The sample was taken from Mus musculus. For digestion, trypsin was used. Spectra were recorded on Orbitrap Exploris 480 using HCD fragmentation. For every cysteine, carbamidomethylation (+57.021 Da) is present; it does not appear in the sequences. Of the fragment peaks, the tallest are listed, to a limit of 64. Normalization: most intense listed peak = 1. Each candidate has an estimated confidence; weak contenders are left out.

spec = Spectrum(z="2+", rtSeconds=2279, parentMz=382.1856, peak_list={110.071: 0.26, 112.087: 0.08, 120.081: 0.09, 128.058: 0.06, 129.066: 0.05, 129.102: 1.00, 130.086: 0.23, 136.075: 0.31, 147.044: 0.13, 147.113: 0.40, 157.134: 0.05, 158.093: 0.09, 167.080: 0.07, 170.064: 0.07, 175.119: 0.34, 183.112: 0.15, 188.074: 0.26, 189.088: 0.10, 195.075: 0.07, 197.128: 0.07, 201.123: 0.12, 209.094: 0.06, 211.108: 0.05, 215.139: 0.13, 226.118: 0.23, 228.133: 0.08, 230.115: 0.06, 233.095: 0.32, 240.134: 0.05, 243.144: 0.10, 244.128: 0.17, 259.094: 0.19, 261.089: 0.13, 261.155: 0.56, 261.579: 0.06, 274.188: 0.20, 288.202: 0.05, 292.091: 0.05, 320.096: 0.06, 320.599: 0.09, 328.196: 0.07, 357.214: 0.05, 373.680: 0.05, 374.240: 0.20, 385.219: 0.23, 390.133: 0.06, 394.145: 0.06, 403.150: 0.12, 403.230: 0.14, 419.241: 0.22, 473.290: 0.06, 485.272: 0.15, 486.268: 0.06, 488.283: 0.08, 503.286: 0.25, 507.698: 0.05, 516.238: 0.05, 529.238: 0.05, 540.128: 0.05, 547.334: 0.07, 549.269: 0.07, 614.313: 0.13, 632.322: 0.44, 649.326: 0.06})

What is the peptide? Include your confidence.
MEEAVGK (probable, 90%)

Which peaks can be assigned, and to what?
147.113 is y1 +K | 374.240 is y4 +AVG | 503.286 is y5 +E | 632.322 is y6 +E | 261.089 is b2 +ME | 390.133 is b3 +E | 129.102 is y1-H2O | 130.086 is y1-NH3 | 357.214 is y4-NH3 | 485.272 is y5-H2O | 243.144 is y5-H2O++ | 614.313 is y6-H2O | 233.095 is a2 | 373.680 is precursor-NH3++ | 228.133 is AVG internal

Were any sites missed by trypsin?
Zero missed sites.

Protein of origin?
Protein ARK2N (Ark2n, Q8BH50), residues 3 to 9.

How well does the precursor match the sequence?
Calc. m/z 382.1864, error -2.0 ppm.